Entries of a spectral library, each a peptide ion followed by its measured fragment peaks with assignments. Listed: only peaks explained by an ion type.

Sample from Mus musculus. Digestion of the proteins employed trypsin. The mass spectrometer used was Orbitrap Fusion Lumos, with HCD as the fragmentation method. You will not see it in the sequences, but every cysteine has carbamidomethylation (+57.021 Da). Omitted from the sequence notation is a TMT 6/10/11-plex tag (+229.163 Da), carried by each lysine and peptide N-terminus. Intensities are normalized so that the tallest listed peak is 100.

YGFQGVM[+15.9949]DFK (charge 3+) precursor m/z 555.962
120.081 18 imm(F)
136.076 1 imm(Y)
157.097 2 internal-GV
230.170 28 whole tag
263.070 8 internal-M[+15.9949]D
365.239 4 a1
376.276 49 y1
393.234 9 b1
422.261 1 a2
450.255 37 b2
523.344 57 y2
569.329 22 a3
597.324 52 b3
620.361 4 y3-H2O
638.371 46 y3
697.387 12 a4
721.408 44 y4-CH4SO
725.382 43 b4
754.408 9 a5
764.393 2 b5-H2O
765.377 9 b5-NH3
782.403 100 b5
785.406 12 y4
820.476 2 y5-CH4SO
853.476 16 a6
864.445 4 b6-NH3
877.497 4 y6-CH4SO
881.471 14 b6
Reliability: 99%

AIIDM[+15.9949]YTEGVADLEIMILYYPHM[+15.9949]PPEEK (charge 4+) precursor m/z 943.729
136.076 18 imm(Y)
230.170 19 whole tag
288.119 5 internal-TEG
301.208 7 b1
376.276 30 y1
382.156 6 internal-PHM[+15.9949]
414.292 9 b2
414.737 8 y5 2+
429.197 5 internal-ADLE
505.319 5 y2
527.376 11 b3
605.312 10 y8 2+
642.403 33 b4
725.436 5 b5-CH4SO
731.413 13 y4
789.439 12 b5
828.467 100 y5
911.504 8 y6-CH4SO
952.499 7 b6
1053.548 7 b7
1145.613 17 y8-CH4SO
1182.594 8 b8
1209.613 10 y8
1239.607 5 b9
Reliability: 95%